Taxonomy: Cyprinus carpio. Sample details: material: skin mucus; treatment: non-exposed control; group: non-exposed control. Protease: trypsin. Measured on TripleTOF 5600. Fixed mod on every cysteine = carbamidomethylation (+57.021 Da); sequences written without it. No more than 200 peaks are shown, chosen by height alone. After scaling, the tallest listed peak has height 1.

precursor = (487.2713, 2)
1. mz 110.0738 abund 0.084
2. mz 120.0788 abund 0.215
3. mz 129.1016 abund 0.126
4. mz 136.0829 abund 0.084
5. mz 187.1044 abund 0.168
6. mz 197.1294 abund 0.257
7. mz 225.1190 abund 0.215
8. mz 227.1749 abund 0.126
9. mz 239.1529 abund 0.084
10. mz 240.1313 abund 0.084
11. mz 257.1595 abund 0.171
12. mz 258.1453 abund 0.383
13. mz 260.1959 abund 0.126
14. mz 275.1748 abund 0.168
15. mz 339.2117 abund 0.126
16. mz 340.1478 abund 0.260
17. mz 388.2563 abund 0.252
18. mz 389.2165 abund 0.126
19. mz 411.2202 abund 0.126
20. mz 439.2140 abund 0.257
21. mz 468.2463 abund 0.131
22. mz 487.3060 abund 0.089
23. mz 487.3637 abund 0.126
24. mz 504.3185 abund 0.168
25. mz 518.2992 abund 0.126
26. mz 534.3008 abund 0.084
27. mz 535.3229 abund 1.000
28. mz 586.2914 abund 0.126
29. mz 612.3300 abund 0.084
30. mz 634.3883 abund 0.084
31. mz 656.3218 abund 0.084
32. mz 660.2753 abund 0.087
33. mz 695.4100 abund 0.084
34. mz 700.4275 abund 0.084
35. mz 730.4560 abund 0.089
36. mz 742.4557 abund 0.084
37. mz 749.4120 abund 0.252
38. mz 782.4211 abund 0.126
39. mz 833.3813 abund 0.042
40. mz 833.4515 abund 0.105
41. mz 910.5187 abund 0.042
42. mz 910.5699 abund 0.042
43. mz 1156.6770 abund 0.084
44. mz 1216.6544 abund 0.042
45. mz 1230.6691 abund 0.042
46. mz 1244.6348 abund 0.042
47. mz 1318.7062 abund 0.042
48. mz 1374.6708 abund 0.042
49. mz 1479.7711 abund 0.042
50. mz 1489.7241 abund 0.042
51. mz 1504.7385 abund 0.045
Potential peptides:
#1 [-17.0265]-QIDVFIQK: 98%
Mods: cyclisation to pyroglutamate on the N-terminus | Formula: C46H72N10O13 | Mass error: +0.0 ppm | Measured neutral mass: 972.528 Da
Peak identities:
- 275.1748: y2
- 388.2563: y3
- 535.3229: y4
- 634.3883: y5
- 749.4120: y6
- 225.1190: b2
- 340.1478: b3
- 439.2140: b4
- 586.2914: b5
- 129.1016: y1-H2O
- 257.1595: y2-H2O
- 258.1453: y2-NH3
- 518.2992: y4-NH3
- 197.1294: a2
- 411.2202: a4
- 389.2165: internal FIQ
- 120.0788: imm(F)